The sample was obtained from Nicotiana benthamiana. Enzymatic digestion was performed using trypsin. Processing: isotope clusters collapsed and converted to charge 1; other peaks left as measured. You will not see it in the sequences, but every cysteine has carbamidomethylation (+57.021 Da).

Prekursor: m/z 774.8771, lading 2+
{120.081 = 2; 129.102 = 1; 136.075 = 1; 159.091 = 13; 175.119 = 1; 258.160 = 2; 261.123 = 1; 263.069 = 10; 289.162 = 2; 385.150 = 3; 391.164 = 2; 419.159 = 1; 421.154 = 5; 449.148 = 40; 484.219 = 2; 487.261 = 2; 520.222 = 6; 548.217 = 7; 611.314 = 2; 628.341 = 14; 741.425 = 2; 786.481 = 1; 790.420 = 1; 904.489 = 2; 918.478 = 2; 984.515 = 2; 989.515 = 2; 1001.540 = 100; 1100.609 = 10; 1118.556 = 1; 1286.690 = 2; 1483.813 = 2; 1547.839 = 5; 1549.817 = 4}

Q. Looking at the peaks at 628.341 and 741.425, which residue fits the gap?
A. The match is leucine or isoleucine (L/I): gap 113.084, residue mass 113.084.

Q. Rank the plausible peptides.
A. M[Oxidation]DWVPYIPLENR
ID confidence: confident

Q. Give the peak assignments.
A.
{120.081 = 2 unassigned; 129.102 = 1 unassigned; 136.075 = 1 imm(Y); 159.091 = 13 imm(W); 175.119 = 1 y1; 258.160 = 2 unassigned; 261.123 = 1 internal-PY; 263.069 = 10 b2; 289.162 = 2 y2; 385.150 = 3 b3-CH4SO; 391.164 = 2 unassigned; 419.159 = 1 unassigned; 421.154 = 5 a3; 449.148 = 40 b3; 484.219 = 2 b4-CH4SO; 487.261 = 2 unassigned; 520.222 = 6 a4; 548.217 = 7 b4; 611.314 = 2 y5-NH3; 628.341 = 14 y5; 741.425 = 2 y6; 786.481 = 1 unassigned; 790.420 = 1 unassigned; 904.489 = 2 y7; 918.478 = 2 unassigned; 984.515 = 2 y8-NH3; 989.515 = 2 unassigned; 1001.540 = 100 y8; 1100.609 = 10 y9; 1118.556 = 1 unassigned; 1286.690 = 2 y10; 1483.813 = 2 unassigned; 1547.839 = 5 unassigned; 1549.817 = 4 unassigned}

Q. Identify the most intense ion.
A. The peak at m/z 1001.540 comes from y8, that is, the last 8 residues (PYIPLENR), charge 1+.